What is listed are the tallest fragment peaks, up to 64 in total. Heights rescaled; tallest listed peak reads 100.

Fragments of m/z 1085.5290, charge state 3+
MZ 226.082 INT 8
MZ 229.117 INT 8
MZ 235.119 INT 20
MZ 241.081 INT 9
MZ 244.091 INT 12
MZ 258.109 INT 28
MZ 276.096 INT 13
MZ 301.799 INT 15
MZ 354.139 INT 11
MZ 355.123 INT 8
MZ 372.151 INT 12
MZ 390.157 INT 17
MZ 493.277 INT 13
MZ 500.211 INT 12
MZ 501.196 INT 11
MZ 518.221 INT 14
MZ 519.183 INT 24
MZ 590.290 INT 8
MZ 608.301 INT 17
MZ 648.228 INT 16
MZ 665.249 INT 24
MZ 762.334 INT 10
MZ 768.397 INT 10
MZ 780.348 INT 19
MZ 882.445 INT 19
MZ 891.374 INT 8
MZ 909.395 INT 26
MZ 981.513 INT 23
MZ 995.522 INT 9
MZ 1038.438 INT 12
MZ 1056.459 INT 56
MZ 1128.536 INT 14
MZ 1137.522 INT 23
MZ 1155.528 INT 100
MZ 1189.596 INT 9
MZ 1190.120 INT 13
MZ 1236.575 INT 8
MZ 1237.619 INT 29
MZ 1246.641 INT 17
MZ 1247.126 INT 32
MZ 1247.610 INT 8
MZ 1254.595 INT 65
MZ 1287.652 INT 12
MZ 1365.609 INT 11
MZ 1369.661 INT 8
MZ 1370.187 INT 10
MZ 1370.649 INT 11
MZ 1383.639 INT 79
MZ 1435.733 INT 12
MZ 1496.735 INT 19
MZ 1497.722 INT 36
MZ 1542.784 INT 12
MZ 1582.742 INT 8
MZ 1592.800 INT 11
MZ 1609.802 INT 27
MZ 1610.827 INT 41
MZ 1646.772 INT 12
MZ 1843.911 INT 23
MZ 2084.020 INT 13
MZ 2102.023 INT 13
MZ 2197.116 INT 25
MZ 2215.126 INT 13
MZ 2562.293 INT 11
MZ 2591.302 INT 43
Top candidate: ELLHDGDEFVVEILPHIGSLYNVM(ox)QNEQ
Estimated probability: 0.99
Mods: oxidation on M24
Error: +1.5 ppm
Intensity explained: 62%
Bonds covered: 14 of 27
Organism: Sordaria macrospora
Order not shown by the fragments: E1-H4, G6-D7, P15-H16, I17-V23, N26-Q28
Peak identities: internal-NE-18 (226.082), internal-VE (229.117), internal-PH (235.119), internal-NE (244.091), y2-18 (258.109), y3-18 (372.151), y3 (390.157), b4 (493.277), y4-18 (500.211), y4-17 (501.196), y4 (518.221), internal-M(ox)QNE (519.183), b5-18 (590.290), b5 (608.301), y5-17 (648.228), y5 (665.249), b7-18 (762.334), b7 (780.348), b8-18 (891.374), b8 (909.395), b9-18 (1038.438), b9 (1056.459), b10-18 (1137.522), b10 (1155.528), b11-18 (1236.575), b22-17^2 (1237.619), b11 (1254.595), b12 (1383.639), b13 (1496.735), y26-18^2 (1497.722), b14 (1609.802), b16 (1843.911)

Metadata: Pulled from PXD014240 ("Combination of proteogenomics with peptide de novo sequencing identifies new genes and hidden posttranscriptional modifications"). Organism(s): Sordaria macrospora. The sample: strain: R19027 (wild type); genotype: wild type; genome: PRJNA391581; material: mycelium; time: 7 days; medium: BMM liquid medium; method: trypsin digestion, pH 8. enzyme=trypsin.